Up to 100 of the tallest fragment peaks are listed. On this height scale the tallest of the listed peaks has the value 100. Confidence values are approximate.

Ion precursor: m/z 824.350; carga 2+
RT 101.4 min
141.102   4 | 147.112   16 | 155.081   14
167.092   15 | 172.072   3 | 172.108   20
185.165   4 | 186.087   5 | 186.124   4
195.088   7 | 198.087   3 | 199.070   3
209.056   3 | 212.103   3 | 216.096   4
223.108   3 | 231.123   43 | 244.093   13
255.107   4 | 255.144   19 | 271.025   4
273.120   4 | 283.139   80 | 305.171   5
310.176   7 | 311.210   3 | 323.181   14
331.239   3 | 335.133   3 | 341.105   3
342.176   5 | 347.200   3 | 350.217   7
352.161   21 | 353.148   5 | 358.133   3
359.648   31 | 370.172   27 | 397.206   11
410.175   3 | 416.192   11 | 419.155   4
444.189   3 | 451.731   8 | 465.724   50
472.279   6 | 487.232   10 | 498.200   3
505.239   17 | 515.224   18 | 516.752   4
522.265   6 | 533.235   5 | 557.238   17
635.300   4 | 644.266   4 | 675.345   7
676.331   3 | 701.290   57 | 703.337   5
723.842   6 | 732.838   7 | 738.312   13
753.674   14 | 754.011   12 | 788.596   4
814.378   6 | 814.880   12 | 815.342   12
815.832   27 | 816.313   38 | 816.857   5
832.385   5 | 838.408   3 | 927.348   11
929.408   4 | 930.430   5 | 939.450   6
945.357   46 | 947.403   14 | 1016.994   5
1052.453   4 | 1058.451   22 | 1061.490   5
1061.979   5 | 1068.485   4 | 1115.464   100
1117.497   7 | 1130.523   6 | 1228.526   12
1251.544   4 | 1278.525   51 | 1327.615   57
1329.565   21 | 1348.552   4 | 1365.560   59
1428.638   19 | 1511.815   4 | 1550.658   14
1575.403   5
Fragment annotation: {"147.112": "y1", "310.176": "y2", "397.206": "y3", "557.238": "y4", "644.266": "y5", "701.290": "y6", "816.313": "y7", "945.357": "y8", "1058.451": "y9", "1115.464": "y10", "1278.525": "y11", "1365.560": "y12", "1550.658": "y14", "155.081": "b2", "283.139": "b3", "370.172": "b4", "533.235": "b5", "703.337": "b7", "832.385": "b8", "947.403": "b9", "927.348": "y8-H2O", "738.312": "y13-H2O++", "352.161": "b4-H2O", "353.148": "b4-NH3", "515.224": "b5-H2O", "814.378": "b8-H2O", "929.408": "b9-H2O", "255.144": "a3", "342.176": "a4", "505.239": "a5", "675.345": "a7", "815.342": "precursor-H2O++", "815.832": "precursor-NH3++", "186.087": "GQ internal", "198.087": "QS-H2O internal", "216.096": "QS internal", "255.107": "GQS-H2O internal", "273.120": "GQS internal"}
Rank 1: PGQSYGLEDGSC(cam)SYK
Probability correct: 99%
Monoisotopic mass: 1646.6883 Da
Explained intensity: 58%
Protein: Heterogeneous nuclear ribonucleoprotein L (HNRNPL, P14866)
Neutral mass: 1646.685 Da
Order taken from the database: none

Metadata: The origin of the sample is Homo sapiens. Sample conditions: strain: U2OS; material: whole cell lysate; method: SILAC (light vs heavy arginine), Q Exactive Top10 DDA. Peptide fragmentation: HCD.